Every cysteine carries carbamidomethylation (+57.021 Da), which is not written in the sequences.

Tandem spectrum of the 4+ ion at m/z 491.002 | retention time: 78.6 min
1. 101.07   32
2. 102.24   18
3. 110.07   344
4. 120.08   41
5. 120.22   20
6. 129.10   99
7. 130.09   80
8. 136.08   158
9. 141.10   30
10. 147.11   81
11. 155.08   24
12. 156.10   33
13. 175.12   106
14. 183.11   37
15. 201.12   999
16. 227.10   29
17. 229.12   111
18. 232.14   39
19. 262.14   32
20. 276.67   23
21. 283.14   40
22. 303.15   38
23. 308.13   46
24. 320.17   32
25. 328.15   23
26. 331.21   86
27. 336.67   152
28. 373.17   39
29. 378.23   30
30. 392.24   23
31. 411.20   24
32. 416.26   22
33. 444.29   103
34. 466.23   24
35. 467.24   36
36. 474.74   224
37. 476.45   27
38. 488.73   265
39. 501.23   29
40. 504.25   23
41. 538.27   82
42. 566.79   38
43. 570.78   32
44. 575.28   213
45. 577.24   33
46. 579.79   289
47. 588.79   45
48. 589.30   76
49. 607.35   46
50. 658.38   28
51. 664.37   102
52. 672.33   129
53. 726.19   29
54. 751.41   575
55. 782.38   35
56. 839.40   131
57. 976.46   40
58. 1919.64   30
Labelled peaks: Q immonium (101.07), H immonium (110.07), F immonium (120.08), y1-H2O (129.10), y1-NH3 (130.09), Y immonium (136.08), y1 (147.11), internal PG (155.08), internal LS-H2O (183.11), internal LS (201.12), y2 (262.14), internal PGQ (283.14), b2-NH3 (303.15), b2 (320.17), y6-NH3++ (328.15), y6++ (336.67), y3-NH3 (373.17), b7-H2O++ (411.20), b3 (467.24), b8++ (488.73), y4-NH3 (501.23), b9++ (538.27), y5 (575.28), b10-H2O++ (579.79), b10++ (588.79), y6 (672.33), b6 (782.38), b7 (839.40), b8 (976.46)
Sequences that fit:
* YRFLSN[Deamidated]GHVTIPGQQDK (0.95)
Modifications: deamidation on N6 | Elemental formula: C87H133N25O27 | Monoisotopic mass: 1959.9803 Da | Bonds covered: 11 of 16 | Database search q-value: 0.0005 | Order not fixed by the main ion series: Y1-R2, L4-N6, G13-Q15

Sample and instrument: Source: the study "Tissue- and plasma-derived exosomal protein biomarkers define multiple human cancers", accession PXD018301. Species listed for the study: Homo sapiens and Mus musculus. Sample conditions: material: exosomes from cell culture supernatant; extract: sequential ultracentrifugation, tryptic digest. Proteolysis: trypsin. Fragmentation = HCD.